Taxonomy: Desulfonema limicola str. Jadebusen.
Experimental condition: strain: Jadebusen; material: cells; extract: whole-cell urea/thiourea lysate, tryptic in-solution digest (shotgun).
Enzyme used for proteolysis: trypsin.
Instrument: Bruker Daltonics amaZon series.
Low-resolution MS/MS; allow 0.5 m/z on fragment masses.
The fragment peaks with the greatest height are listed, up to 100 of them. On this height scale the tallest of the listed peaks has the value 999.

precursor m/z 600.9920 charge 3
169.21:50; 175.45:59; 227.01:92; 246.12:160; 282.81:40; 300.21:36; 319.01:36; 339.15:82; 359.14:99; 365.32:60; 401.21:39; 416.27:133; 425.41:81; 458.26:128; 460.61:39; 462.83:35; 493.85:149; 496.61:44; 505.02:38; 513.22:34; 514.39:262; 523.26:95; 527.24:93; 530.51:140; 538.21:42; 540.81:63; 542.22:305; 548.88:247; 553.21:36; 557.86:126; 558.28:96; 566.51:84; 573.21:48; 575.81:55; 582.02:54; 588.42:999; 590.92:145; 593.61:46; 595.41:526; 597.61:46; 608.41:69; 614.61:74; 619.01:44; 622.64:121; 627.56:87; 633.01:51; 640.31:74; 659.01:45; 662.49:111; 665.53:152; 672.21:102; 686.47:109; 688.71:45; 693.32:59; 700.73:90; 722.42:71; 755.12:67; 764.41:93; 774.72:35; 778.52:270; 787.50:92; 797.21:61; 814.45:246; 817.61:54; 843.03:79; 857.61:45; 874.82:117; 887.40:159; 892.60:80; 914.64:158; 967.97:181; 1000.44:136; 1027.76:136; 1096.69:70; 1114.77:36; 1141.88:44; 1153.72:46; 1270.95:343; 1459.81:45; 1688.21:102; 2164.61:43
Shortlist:
1. VELSETGVVLSVGDGIAR (prob. 99%)
Modified residues: none; Theoretical neutral mass: 1799.9629 Da; Precursor mass error: -4.8 ppm; Matched intensity: 44%; Bonds covered: 11 of 17; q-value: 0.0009; Source protein: ATP synthase subunit alpha (atpA, A0A975GEX2); Position in protein: 23-40
Fragment ions: 246.12 is y_2, 359.14 is y_3, 401.21 is a_4, 416.27 is y_4, 493.85 is y_10 2+, 513.22 is y_5-H2O, 514.39 is b_10 2+ or y_5-NH3, 548.88 is b_11-H2O 2+, 557.86 is b_11 2+, 558.28 is b_5, 588.42 is y_6, 595.41 is precursor-H2O 3+, 622.64 is y_13 2+, 693.32 is b_14 2+, 887.40 is y_9, 914.64 is b_9, 1027.76 is b_10, 1096.69 is b_11-H2O, 1114.77 is b_11, 1270.95 is b_13, 1459.81 is y_15